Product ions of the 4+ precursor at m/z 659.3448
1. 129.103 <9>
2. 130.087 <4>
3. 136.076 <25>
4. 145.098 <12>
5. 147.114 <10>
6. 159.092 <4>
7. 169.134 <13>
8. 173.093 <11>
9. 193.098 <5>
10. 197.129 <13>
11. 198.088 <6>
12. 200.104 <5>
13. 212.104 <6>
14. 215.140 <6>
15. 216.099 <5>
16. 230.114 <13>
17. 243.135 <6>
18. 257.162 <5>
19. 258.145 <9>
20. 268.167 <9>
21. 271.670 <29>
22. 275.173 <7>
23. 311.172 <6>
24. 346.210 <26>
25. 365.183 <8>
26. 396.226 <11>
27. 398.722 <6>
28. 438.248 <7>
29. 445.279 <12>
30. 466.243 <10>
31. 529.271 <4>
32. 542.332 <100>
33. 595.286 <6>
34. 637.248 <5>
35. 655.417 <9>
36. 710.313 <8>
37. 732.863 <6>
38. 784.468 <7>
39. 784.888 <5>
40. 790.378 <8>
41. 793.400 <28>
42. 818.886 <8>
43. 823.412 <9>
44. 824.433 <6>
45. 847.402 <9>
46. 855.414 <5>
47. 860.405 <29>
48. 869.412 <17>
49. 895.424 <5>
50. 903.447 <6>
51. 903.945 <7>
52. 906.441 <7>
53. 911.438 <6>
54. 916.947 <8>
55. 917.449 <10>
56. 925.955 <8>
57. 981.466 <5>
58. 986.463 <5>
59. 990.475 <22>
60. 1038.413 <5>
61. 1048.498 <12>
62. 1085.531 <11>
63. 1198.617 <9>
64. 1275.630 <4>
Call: GSALHEDIYVLHEN(deam)GTLEIPVAQK (prob. 0.98)
Chemical formula: C117H184N30O39; Theoretical neutral mass: 2633.3337 Da; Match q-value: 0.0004; Order not shown by the fragments: G1-A3, L4-H5, I8-Y9, H12-E13
Ion assignments: 129.103 (y(1)-H2O); 130.087 (y(1)-NH3); 136.076 (imm. Y); 147.114 (y(1)); 169.134 (PV-CO internal); 197.129 (PV internal); 198.088 (b(3)-H2O); 200.104 (AQ internal); 215.140 (TL internal); 216.099 (b(3)); 243.135 (LE internal); 257.162 (y(2)-H2O); 258.145 (y(2)-NH3); 268.167 (PVA internal); 271.670 (y(5)²⁺); 275.173 (y(2)); 311.172 (b(4)-H2O); 346.210 (y(3)); 396.226 (PVAQ internal); 438.248 (a(5)); 445.279 (y(4)); 466.243 (b(5)); 542.332 (y(5)); 595.286 (b(6)); 655.417 (y(6)); 710.313 (b(7)); 732.863 (b(13)²⁺); 790.378 (b(14)²⁺); 818.886 (b(15)²⁺); 860.405 (b(16)-H2O²⁺); 869.412 (b(16)²⁺); 916.947 (b(17)-H2O²⁺); 917.449 (b(17)-H2O²⁺ iso1); 925.955 (b(17)²⁺); 981.466 (b(18)-H2O²⁺); 986.463 (b(9)); 990.475 (b(18)²⁺); 1085.531 (b(10)); 1198.617 (b(11))

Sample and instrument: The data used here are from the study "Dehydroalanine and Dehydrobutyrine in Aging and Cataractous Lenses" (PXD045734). The biological source of the sample is Homo sapiens. Sample details: material: lens fiber cells; extract: urea-insoluble fraction; lens region: outer nucleus. Enzymatic digestion was performed using trypsin. Acquisition: HCD on Q Exactive.